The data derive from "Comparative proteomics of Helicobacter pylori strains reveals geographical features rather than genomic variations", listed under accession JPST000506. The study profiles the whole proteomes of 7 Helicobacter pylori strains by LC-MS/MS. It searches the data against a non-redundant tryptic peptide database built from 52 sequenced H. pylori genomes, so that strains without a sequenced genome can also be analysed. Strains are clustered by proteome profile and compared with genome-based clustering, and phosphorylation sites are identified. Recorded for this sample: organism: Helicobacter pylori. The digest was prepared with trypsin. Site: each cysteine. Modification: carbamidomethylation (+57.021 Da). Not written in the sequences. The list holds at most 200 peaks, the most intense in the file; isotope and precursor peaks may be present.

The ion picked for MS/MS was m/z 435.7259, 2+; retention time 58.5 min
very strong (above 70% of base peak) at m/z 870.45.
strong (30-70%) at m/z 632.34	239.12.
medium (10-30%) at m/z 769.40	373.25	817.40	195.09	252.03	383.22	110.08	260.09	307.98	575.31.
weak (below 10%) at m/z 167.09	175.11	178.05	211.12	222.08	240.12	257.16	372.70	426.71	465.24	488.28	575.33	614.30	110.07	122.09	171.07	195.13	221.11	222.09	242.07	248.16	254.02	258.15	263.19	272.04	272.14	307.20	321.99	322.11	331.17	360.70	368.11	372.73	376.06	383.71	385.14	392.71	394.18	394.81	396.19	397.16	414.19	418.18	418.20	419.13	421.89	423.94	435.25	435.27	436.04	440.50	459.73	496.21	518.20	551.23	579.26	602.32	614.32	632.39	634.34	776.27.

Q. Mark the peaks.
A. y3 +VVR at 373.25; y4 +D at 488.28; y5 +S at 575.31; y6 +G at 632.34; y7 +H at 769.40; b2 +TH at 239.12; y2-NH3 at 257.16; y6-H2O at 614.32; b2-H2O at 221.11; b6-H2O at 579.26; a2 at 211.12; precursor-H2O(2+) at 426.71; precursor at 870.45; int GSD at 260.09; b2 iso1 at 240.12

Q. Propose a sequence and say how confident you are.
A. THGSDVVR
Confidence: high

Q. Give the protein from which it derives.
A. Isoleucine--tRNA ligase (ileS, P56456, Helicobacter pylori), residues 627 to 634.